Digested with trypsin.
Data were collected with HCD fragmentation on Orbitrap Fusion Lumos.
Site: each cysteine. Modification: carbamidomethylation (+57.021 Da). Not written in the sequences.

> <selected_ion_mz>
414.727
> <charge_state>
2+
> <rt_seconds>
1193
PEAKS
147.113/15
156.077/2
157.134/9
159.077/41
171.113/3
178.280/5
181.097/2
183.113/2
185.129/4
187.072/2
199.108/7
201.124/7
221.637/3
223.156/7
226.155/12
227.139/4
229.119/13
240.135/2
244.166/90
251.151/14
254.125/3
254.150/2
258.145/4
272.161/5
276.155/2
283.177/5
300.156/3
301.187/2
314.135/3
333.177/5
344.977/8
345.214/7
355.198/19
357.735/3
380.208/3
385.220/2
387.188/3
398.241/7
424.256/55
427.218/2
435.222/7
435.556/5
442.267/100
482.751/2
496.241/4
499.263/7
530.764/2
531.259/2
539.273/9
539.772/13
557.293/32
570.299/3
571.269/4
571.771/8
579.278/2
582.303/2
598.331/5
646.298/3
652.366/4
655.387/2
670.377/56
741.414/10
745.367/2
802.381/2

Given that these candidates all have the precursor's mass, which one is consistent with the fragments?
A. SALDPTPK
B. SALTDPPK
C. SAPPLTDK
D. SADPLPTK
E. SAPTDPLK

A
Matches (b and y ions) = 11 for A, 7 for B, 4 for C, 5 for D and 4 for E.

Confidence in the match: 99%
Peak annotations:
ion	m/z
y1	147.11
internal AL-CO	157.13
b2	159.08
internal PT-CO	171.11
internal PT-H2O	181.10
internal AL	185.13
internal PT	199.11
internal LD-CO	201.12
y4^2	221.64
y2-H2O	226.16
y2-NH3	227.14
internal LD	229.12
y2	244.17
b3-H2O	254.15
b3	272.16
internal ALD	300.16
internal DPT	314.14
y3	345.21
b4	387.19
y4-H2O	424.26
internal LDPT	427.22
y4	442.27
y5	557.29
y6-H2O	652.37
y6	670.38
y7	741.41